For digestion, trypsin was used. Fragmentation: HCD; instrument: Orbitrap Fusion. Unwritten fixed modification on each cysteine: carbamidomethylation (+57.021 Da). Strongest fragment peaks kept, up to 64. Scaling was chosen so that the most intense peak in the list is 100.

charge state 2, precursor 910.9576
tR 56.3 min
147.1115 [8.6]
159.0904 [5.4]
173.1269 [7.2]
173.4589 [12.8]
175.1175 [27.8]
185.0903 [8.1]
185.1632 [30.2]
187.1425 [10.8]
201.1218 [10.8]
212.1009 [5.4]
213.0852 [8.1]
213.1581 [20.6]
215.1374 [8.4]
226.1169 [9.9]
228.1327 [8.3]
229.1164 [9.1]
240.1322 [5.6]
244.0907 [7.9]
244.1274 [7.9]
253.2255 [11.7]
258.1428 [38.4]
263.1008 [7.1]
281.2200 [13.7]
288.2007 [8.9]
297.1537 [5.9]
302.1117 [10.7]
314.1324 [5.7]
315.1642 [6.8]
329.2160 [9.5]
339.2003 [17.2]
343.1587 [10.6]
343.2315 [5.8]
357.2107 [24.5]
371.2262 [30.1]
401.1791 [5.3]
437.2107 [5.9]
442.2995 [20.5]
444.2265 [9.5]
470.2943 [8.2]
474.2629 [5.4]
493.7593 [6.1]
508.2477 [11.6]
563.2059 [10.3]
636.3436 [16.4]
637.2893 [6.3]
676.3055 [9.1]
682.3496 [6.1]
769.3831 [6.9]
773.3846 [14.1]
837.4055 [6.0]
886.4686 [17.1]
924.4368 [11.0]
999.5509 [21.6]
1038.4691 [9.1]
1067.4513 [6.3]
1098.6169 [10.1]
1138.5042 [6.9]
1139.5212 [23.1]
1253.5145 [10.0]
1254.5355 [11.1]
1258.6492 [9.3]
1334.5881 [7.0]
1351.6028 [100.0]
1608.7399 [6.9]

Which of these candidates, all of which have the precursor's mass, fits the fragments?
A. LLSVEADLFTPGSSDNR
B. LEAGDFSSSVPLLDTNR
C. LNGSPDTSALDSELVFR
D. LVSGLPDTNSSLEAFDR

Option D.

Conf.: 99%
Peak assignments: 1351.6028 y12; 258.1428 int(SGL); 185.1632 a2; 175.1175 y1; 357.2107 b4; 1139.5212 y10; 213.1581 b2; 442.2995 a5; 339.2003 b4-H2O; 508.2477 y4; 924.4368 y8; 201.1218 int(SL); 226.1169 int(VSG-H2O); 329.2160 a4; 1038.4691 y9; 676.3055 y12²⁺; 470.2943 b5; 213.0852 int(PD); 185.0903 int(PD-CO); 244.1274 int(VSG); 173.1269 int(SL-CO); 1334.5881 y12-NH3; 1608.7399 y15; 637.2893 y5; 837.4055 y7; 437.2107 y3; 314.1324 int(PDT); 240.1322 int(SGL-H2O)
Further peaks fit a co-eluting peptide: FDDNACVLLNNAGEIR (2+, m/z 910.94): 263.1008 b2; 288.2007 y2; 474.2629 y4; 563.2059 b5; 773.3846 y7; 886.4686 y8; 999.5509 y9; 1098.6169 y10; 1258.6492 y11